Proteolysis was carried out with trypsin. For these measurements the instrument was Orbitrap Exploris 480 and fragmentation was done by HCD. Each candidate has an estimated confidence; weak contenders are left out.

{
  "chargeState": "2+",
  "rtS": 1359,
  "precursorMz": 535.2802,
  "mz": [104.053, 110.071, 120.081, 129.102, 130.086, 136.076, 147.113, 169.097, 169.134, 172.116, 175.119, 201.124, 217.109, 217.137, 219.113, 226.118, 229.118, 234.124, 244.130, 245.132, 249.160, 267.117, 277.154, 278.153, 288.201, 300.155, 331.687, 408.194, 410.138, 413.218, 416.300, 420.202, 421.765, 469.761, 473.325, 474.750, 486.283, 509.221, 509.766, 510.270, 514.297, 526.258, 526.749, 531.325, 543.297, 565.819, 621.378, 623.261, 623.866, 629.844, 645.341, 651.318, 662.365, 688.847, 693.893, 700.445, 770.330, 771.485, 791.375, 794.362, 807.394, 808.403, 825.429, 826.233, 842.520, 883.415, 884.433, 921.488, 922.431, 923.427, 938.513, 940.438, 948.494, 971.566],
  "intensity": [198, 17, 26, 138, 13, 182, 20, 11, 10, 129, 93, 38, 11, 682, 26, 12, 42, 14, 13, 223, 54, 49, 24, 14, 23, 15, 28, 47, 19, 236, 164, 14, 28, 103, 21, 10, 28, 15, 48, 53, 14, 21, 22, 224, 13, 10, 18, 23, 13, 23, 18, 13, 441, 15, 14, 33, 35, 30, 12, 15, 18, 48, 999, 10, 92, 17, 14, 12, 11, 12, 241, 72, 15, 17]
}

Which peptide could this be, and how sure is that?
1. MLYMDKIR (0.99)

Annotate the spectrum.
M immonium at 104.05 | Y immonium at 136.08 | y1 at 175.12 | a2 at 217.14 | int(DK) at 244.13 | b2 at 245.13 | int(LY-CO) at 249.16 | int(LY) at 277.15 | y2 at 288.20 | y5++ at 331.69 | b3 at 408.19 | int(YMD) at 410.14 | y6++ at 413.22 | y3 at 416.30 | y7++ at 469.76 | y4-NH3 at 514.30 | y4 at 531.33 | y5-NH3 at 645.34 | y5 at 662.37 | y6-NH3 at 808.40 | y6 at 825.43 | y7-NH3 at 921.49 | y7 at 938.51

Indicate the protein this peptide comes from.
Endoribonuclease L-PSP (Amuc_1705, B2UMG7), residues 1 to 8.